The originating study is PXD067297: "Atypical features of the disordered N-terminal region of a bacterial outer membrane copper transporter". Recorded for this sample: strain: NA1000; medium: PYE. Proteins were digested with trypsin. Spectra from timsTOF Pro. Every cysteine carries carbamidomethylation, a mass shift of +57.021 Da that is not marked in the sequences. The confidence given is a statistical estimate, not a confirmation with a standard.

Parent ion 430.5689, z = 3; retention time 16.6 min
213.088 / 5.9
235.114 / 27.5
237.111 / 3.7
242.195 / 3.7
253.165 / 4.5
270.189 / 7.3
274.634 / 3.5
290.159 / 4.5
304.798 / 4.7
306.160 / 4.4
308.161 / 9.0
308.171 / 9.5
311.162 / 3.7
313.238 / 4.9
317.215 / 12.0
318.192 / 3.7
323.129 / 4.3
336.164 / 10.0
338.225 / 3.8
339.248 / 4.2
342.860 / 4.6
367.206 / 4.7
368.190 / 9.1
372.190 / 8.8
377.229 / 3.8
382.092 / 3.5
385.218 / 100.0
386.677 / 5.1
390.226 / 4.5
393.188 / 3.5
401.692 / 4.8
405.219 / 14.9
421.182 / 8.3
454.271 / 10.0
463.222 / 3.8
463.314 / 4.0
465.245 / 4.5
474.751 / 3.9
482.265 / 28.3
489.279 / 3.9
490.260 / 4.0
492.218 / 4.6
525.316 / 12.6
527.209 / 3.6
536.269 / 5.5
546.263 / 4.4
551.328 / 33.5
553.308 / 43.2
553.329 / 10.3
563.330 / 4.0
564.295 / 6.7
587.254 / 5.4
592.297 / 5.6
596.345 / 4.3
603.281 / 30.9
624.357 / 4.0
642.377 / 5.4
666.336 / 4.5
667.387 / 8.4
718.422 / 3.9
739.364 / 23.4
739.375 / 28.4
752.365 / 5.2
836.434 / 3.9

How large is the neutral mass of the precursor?
Subtract 1.00728 from the m/z and multiply the result by 3: 1288.685 Da.

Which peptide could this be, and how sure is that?
RLDPAADPHAVK (near certain, 99%)

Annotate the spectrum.
  317.22 y3
  454.27 y4
  551.33 y5
  270.19 b2
  385.22 b3
  482.27 b4
  553.31 b5
  624.36 b6
  739.38 b7
  836.43 b8
  253.17 b2-NH3
  367.21 b3-H2O
  368.19 b3-NH3
  465.25 b4-NH3
  242.20 a2
  525.32 a5
  596.35 a6
  213.09 int DP
  308.17 int HAV
  421.18 int ADPH

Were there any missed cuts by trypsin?
n = 1; after R1.

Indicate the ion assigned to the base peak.
Ion b3 is the peak at m/z 385.218: the first 3 residues (RLD), charge 1+.

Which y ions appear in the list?
y3, y4 and y5.